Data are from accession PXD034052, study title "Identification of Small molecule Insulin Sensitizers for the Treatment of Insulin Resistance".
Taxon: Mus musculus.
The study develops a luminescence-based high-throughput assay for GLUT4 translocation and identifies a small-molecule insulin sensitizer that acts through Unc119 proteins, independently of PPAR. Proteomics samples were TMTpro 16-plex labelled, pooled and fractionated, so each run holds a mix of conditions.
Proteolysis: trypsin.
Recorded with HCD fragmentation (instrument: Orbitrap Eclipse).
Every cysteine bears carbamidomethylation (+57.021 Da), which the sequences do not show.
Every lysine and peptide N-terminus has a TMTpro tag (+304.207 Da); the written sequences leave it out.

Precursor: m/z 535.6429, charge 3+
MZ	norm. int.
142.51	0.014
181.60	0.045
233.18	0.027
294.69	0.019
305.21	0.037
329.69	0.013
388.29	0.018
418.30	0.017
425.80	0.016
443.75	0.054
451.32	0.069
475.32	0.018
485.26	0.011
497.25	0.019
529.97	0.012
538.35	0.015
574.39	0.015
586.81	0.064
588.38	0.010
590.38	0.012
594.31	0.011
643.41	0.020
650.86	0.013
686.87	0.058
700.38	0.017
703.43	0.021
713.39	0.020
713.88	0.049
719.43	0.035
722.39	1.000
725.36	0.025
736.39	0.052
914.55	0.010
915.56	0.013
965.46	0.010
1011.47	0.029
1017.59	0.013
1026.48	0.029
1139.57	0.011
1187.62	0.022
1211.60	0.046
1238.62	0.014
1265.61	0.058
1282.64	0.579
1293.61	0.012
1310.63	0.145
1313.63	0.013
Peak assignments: whole tag = 305.21, b1 = 418.30, y5²⁺ = 443.75, y1 = 451.32, precursor-NH3³⁺ = 529.97, b3 = 590.38, y8²⁺ = 594.31, b4 = 719.43, y8 = 1187.62
Peptide call: LTAEVENAK with a sodium ion in place of a proton (+21.982 Da); the site is not settled
Certainty: 0.35
Runners-up: another sequence or form - 0.65
Neutral mass: 1603.907 Da